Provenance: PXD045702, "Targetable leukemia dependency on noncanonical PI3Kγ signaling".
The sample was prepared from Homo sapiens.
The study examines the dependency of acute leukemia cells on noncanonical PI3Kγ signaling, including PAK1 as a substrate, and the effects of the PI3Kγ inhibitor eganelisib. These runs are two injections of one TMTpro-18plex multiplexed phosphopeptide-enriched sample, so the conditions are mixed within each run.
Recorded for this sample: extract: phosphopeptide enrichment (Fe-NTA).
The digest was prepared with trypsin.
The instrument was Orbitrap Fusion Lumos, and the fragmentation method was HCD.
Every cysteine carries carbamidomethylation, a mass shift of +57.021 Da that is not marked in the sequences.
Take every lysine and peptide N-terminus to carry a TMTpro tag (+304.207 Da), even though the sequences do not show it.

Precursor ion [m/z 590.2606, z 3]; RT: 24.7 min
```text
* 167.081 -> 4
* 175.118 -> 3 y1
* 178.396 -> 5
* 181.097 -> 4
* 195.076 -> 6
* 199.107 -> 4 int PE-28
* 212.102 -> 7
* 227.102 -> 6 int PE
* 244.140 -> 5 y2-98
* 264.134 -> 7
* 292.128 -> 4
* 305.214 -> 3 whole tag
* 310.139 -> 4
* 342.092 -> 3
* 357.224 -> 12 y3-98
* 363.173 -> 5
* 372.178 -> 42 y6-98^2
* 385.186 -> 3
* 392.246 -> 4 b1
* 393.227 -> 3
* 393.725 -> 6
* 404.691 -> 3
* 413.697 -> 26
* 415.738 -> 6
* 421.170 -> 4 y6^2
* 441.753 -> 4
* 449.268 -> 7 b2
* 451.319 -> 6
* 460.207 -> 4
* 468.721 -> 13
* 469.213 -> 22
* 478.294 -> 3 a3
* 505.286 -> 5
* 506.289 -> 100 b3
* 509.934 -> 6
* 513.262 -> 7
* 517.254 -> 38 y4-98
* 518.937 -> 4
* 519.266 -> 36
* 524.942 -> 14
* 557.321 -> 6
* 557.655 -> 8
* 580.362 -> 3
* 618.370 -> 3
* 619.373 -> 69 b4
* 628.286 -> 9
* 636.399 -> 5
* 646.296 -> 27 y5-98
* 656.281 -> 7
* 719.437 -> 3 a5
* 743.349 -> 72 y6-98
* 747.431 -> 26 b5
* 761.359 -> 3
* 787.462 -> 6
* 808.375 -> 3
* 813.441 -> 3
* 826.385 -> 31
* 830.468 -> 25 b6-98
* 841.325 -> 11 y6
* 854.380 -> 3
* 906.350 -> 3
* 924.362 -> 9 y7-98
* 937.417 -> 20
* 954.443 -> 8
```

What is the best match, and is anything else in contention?
SGGLQT[+79.9663]PECLS[+79.9663]R
Posterior probability: 99%

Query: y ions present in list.
y1 and y6.

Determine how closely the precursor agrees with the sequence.
The calculated m/z equals 590.2602; accordingly, the error equals +0.6 ppm.

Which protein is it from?
Forkhead box protein K1 (FOXK1, P85037), residues 431 to 442.